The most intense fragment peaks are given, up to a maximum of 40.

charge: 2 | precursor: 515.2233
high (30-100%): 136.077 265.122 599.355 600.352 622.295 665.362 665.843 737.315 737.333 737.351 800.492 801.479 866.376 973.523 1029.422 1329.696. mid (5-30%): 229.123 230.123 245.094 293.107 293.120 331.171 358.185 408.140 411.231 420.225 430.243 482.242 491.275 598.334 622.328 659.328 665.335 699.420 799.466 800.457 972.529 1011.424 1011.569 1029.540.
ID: YEDMAAAMK 0.99
Modified residues: none
Elemental formula: C43H68N10O15S2
Theoretical neutral mass: 1028.4307 Da
Share of listed intensity explained: 21%
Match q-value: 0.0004
Fragment assignments: [(737.33, "y_7"), (265.12, "a_2"), (136.08, "imm Y"), (866.38, "y_8"), (622.30, "y_6"), (408.14, "b_3"), (420.23, "y_4")]

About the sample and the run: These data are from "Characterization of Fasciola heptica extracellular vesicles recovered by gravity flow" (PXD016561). Sample organism: Fasciola hepatica. Extracellular vesicles from 5 h adult worm excretory-secretory culture, concentrated by gravity flow dialysis (1000 kDa) and 0.2 µm filtered; in-solution trypsin digestion, C18 stage tip, nanoLC-ESI-MS/MS on Orbitrap Fusion, Mascot/Scaffold search. Sample details: material: extracellular vesicles from excretory-secretory products; time: adult stage, 5 h culture; extract: gravity flow dialysis isolation. Cleavage enzyme: trypsin.